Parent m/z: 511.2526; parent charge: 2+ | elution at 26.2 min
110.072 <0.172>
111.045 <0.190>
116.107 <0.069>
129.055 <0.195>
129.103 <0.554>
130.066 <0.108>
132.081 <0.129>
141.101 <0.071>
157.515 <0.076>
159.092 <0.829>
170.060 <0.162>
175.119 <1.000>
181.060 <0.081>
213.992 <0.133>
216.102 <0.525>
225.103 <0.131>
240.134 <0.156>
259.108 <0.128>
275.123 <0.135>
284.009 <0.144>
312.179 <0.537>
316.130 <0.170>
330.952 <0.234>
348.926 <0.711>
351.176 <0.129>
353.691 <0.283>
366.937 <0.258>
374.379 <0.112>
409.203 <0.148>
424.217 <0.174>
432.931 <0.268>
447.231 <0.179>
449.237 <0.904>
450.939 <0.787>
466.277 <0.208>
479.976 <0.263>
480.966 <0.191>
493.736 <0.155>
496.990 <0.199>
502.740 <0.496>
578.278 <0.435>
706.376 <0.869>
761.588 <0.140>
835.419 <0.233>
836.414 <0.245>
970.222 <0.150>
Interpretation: WEKEHHR
Confidence in the match: 0.99
PTMs: none | Error: +1.6 ppm | Cleavages seen: 6 of 6 | From protein: Protein PIMREG (PIMREG, Q9BSJ6) | Residues: 156-162 | Organism: Homo sapiens | Residues the ladder does not order: none
Identified fragments:
* 175.119 = y1
* 449.237 = y3
* 706.376 = y5
* 159.092 = imm W
* 312.179 = y2
* 502.740 = precursor-17^2+
* 578.278 = y4
* 353.691 = y5^2+
* 835.419 = y6
* 110.072 = imm H
* 316.130 = b2
* 409.203 = y6-18^2+
* 275.123 = int. HH

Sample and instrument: This sample is of Homo sapiens origin. Frag. method: HCD.